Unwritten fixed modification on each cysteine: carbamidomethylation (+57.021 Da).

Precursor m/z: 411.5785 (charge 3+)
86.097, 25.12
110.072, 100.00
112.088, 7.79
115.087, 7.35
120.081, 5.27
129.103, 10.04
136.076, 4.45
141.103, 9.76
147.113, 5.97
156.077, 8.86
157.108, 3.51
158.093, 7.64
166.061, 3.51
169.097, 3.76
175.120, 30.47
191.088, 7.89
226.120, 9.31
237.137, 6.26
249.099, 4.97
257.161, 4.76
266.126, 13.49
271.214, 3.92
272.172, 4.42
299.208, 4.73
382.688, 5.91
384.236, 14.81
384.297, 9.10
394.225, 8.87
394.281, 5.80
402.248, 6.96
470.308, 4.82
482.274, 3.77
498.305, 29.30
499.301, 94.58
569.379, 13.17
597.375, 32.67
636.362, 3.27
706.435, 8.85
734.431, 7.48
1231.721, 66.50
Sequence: RVIEVHPQVR
P(correct): 0.99
Molecular formula: C54H93N19O14; Calculated mass: 1231.7149 Da; Precursor error: -1.0 ppm; Share of listed intensity explained: 68%; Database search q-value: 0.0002; From protein: S-adenosyl methyltransferase (SRIMR7_05735, A0ABY3YVG7); Species: Streptomyces rimosus; Order not fixed by the main ion series: R1-E4, Q8-V9
Explained peaks: 175.12 (y1 +R); 402.25 (y3 +QV); 499.30 (y4 +P); 636.36 (y5 +H); 498.31 (b4); 597.38 (b5 +V); 734.43 (b6 +H); 157.11 (y1-H2O); 158.09 (y1-NH3); 257.16 (y2-NH3); 384.24 (y3-H2O); 482.27 (y4-NH3); 470.31 (a4); 569.38 (a5); 706.44 (a6); 226.12 (int(PQ)); 237.14 (int(VH)); 86.10 (imm. L/I); 110.07 (imm. H); 112.09 (imm. R-NH3)

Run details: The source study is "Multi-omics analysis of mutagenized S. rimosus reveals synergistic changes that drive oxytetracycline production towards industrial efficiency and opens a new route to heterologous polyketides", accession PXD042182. The sample analysed here came from Streptomyces rimosus subsp. rimosus. Experimental condition: material: cells. Digest: trypsin. These spectra were measured on Q Exactive HF. Fragments with a clear isotope pattern were recalculated as singly charged ions.